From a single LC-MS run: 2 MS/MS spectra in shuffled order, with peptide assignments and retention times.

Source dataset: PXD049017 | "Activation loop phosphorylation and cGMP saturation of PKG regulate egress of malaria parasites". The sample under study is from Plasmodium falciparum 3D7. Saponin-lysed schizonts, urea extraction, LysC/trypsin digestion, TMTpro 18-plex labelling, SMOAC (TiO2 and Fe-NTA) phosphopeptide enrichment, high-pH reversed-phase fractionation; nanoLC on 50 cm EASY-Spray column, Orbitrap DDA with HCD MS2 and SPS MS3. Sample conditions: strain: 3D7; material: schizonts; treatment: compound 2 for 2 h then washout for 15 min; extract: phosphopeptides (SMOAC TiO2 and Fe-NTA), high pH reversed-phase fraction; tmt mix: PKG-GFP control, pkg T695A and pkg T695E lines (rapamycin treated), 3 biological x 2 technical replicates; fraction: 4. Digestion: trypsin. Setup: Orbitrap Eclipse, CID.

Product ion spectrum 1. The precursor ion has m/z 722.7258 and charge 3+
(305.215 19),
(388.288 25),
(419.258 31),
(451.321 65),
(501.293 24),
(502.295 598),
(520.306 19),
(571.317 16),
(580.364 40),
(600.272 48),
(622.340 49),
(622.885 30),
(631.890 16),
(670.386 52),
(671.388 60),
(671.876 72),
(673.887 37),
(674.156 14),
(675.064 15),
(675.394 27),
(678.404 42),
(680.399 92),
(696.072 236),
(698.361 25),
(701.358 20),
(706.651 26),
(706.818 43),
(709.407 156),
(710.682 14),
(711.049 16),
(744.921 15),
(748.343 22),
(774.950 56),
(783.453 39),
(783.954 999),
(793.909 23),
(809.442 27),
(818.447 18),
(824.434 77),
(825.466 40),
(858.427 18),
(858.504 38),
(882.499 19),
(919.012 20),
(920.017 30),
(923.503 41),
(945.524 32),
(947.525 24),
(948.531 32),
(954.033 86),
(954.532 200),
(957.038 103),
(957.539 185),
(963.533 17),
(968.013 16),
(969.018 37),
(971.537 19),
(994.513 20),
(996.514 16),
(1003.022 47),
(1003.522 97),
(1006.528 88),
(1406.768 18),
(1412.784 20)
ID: [TMTpro]-NT[Phospho]PNK[TMTpro]VDEEK[TMTpro]
Chance of being right: 99%
Other contenders: none close
Assignments: 305.215 -> cleaved tag | 419.258 -> b1 | 451.321 -> y1 | 502.295 -> b2-H3PO4 | 580.364 -> y2 | 600.272 -> b2 | 622.340 -> b5^2+ | 622.885 -> b6-H3PO4^2+ | 671.876 -> b6^2+ | 678.404 -> y6^2+ | 680.399 -> b7-H3PO4^2+ | 709.407 -> y3 | 744.921 -> b8-H3PO4^2+ | 774.950 -> y8-H2O^2+ | 783.954 -> y8^2+ | 793.909 -> b8^2+ | 809.442 -> b9-H3PO4^2+ | 824.434 -> y4 | 825.466 -> y9-H3PO4^2+ | 858.427 -> b9^2+ | 858.504 -> PNK[TMTpro]VD internal | 923.503 -> y5
RT: 47.3 min

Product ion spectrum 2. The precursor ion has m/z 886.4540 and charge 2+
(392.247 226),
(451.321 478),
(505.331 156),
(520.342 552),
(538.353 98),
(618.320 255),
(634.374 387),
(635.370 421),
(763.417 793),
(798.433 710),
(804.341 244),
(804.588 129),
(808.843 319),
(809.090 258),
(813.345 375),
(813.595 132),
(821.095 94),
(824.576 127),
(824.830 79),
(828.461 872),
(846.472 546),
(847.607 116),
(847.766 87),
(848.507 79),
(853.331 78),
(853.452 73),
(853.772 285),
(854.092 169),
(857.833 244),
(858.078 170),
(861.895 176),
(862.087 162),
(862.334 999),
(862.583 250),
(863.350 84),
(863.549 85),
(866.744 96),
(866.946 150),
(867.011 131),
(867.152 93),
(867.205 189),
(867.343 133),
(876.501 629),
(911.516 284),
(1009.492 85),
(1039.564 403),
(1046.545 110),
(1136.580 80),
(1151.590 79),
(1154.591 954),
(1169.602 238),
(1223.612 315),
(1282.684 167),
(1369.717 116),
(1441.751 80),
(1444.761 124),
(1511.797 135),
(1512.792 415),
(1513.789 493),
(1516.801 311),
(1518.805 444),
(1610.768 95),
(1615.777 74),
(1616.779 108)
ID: [TMTpro]-SIEEIYDS[Phospho]K[TMTpro]
Chance of being right: 99%
Other contenders: none close
Assignments: 392.247 -> b1 | 451.321 -> y1 | 505.331 -> b2 | 520.342 -> y2-H3PO4 | 618.320 -> y2 | 634.374 -> b3 | 635.370 -> y3-H3PO4 | 763.417 -> b4 | 798.433 -> y4-H3PO4 | 848.507 -> a5 | 876.501 -> b5 | 911.516 -> y5-H3PO4 | 1009.492 -> y5 | 1039.564 -> b6 | 1136.580 -> b7-H2O | 1154.591 -> b7 | 1169.602 -> y7-H3PO4 | 1223.612 -> b8-H3PO4 | 1282.684 -> y8-H3PO4
RT: 88.3 min